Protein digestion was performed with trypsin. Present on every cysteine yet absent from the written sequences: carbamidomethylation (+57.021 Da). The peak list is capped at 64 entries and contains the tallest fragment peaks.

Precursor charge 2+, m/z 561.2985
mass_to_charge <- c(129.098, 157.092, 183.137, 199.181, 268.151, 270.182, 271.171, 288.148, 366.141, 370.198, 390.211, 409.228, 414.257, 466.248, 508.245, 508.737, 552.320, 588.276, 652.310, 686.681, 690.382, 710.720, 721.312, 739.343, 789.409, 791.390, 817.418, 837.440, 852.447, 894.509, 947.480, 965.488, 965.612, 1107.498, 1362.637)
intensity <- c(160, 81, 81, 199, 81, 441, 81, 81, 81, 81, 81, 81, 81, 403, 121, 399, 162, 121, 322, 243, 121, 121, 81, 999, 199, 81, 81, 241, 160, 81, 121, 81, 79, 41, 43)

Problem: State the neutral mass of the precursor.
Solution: 1120.582 Da, from (m/z − 1.00728) × 2.

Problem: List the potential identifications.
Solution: {"GVLLSADGPHR": "99%"}

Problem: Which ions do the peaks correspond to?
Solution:
129.098 a(2)
157.092 b(2)
270.182 b(3)
409.228 y(3)
466.248 y(4)
552.320 precursor-H2O(2+)
652.310 y(6)
721.312 y(7)-H2O
739.343 y(7)
852.447 y(8)
947.480 b(10)
965.488 y(9)

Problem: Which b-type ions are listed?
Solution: b2, b3 and b10.

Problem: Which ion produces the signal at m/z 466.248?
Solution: m/z 466.248 is labelled y(4), which refers to the last 4 residues (GPHR), charge 1+.